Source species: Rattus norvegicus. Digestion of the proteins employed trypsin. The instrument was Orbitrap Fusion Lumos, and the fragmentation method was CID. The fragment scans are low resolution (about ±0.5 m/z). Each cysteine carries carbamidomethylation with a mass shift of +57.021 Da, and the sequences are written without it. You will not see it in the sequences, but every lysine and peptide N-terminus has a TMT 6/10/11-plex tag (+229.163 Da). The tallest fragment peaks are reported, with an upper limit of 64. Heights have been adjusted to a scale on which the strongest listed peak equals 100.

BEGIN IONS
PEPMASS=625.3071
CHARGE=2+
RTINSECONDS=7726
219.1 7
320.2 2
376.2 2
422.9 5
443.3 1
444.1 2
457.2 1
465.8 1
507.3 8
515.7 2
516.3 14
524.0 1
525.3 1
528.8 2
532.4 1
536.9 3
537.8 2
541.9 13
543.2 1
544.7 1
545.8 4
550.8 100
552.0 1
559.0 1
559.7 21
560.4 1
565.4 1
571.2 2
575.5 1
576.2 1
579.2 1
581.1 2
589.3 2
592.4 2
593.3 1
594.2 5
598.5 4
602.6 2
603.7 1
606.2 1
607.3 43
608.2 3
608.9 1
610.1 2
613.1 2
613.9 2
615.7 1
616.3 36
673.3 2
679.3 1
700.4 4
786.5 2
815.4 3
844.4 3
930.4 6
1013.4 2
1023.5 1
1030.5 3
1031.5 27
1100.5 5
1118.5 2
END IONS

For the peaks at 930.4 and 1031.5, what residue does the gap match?
Observed 101.1, residue mass 101.0, matched to threonine (T).

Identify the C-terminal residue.
Leucine or isoleucine, symbol L/I.

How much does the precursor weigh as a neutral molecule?
That works out to 1248.600 Da: (m/z − 1.00728) × 2.

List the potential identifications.
NLNEDDTSL
Probability correct: 99%
Runners-up: none

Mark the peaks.
* 616.3 = precursor-H2O(2+)
* 1031.5 = b(7)
* 219.1 = y(2)
* 930.4 = b(6)
* 1100.5 = b(8)-H2O
* 700.4 = b(4)
* 815.4 = b(5)
* 571.2 = b(3)
* 1118.5 = b(8)
* 320.2 = y(3)

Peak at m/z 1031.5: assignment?
At m/z 1031.5: b(7), corresponding to the first 7 residues (NLNEDDT), charge 1+.

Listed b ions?
b3, b4, b5, b6, b7 and b8.

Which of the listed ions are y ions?
y2 and y3.

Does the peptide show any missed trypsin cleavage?
The peptide contains none.